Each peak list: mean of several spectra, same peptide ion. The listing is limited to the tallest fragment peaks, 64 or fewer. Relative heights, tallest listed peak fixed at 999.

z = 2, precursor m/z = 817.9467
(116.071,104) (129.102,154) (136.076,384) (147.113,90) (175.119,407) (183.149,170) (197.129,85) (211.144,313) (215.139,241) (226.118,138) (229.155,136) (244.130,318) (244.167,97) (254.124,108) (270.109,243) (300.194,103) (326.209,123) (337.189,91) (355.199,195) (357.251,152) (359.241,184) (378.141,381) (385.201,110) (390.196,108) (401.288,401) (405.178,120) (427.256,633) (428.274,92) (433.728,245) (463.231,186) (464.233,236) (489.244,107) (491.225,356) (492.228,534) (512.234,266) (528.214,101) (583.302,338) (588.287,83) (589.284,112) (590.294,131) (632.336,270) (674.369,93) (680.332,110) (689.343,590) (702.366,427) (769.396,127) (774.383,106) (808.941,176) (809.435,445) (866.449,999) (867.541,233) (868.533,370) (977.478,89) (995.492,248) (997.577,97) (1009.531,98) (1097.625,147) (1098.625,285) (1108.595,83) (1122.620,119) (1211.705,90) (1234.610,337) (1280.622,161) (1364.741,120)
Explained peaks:
175.12 y1+
401.29 y3+
1009.53 y9+
1122.62 y10+
1364.74 y12+
1234.61 b11+
254.12 b2-NH3+
808.94 precursor-H2O++
809.44 precursor-NH3++
136.08 Y immonium
Assignment: NRLELYSVSGDLLR (confidence 0.90)
Elemental formula: C71H119N21O23; Monoisotopic mass: 1633.8788 Da; Matched intensity: 18%; Order not fixed by the main ion series: N1-R2, L3-E4, Y6-D11

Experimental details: Species: Escherichia coli. Method used for fragmentation: HCD.